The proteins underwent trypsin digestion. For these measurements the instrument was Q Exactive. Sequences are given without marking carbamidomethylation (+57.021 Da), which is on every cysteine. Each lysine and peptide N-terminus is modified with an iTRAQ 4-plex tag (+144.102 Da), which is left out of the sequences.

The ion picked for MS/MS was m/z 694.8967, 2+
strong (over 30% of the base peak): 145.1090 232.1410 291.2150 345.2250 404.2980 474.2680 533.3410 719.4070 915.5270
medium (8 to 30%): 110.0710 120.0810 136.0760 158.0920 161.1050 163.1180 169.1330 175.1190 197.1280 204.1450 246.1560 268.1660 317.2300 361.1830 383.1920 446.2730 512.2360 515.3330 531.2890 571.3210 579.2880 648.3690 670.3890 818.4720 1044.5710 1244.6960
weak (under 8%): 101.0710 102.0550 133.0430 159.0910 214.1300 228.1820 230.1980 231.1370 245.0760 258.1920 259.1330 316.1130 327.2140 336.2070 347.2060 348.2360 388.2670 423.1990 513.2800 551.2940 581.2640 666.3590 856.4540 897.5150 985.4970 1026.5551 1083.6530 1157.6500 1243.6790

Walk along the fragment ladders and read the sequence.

With a charge of 2+, the precursor at m/z 694.8967 amounts to 1387.779 Da as a neutral molecule.

The y ladder begins at 19.018 (water plus a proton) and is read from the C-terminus:
y1 291.2150: +272.1972 = K(+144.10)
y2 404.2980: +113.0830 = L/I
y3 533.3410: +129.0430 = E
y4 648.3690: +115.0280 = D
y5 719.4070: +71.0380 = A
y6 818.4720: +99.0650 = V
y7 915.5270: +97.0550 = P
y8 1044.5710: +129.0440 = E
y9 1157.6500: +113.0790 = L/I
Subtracting the last y ion from MH+: 231.14 = S with the terminal +144.10

b ions: N-terminus first, starting mass one proton (1.007):
b1 232.1410: +231.1337 = S with the terminal +144.10
b2 345.2250: +113.0840 = L/I
b3 474.2680: +129.0430 = E
b4 571.3210: +97.0530 = P
b5 670.3890: +99.0680 = V
b? 856.4540: +186.0650 = possibly W, or A + D, or E + G
b? 985.4970: +129.0430 = E
Final b -> MH+ less water: 385.28 = possibly K(+144.10) + L/I

The peptide matched here is SLEPVADELK; its mass is calculated as 1387.780 Da. The mass differences alone cannot distinguish L from I.

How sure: 0.99
Matched peaks:
  291.2150 y1
  404.2980 y2
  533.3410 y3
  648.3690 y4
  719.4070 y5
  818.4720 y6
  915.5270 y7
  1044.5710 y8
  1157.6500 y9
  232.1410 b1
  345.2250 b2
  474.2680 b3
  571.3210 b4
  670.3890 b5
  856.4540 b7
  985.4970 b8
  515.3330 y3-H2O
  897.5150 y7-H2O
  1026.5551 y8-H2O
  327.2140 b2-H2O
  204.1450 a1
  317.2300 a2
  446.2730 a3
  169.1330 PV-CO internal
  197.1280 PV internal
  245.0760 DE internal
  268.1660 PVA internal
  316.1130 ADE internal
  383.1920 PVAD internal
  512.2360 PVADE internal
  102.0550 imm. E
  145.1090 intact tag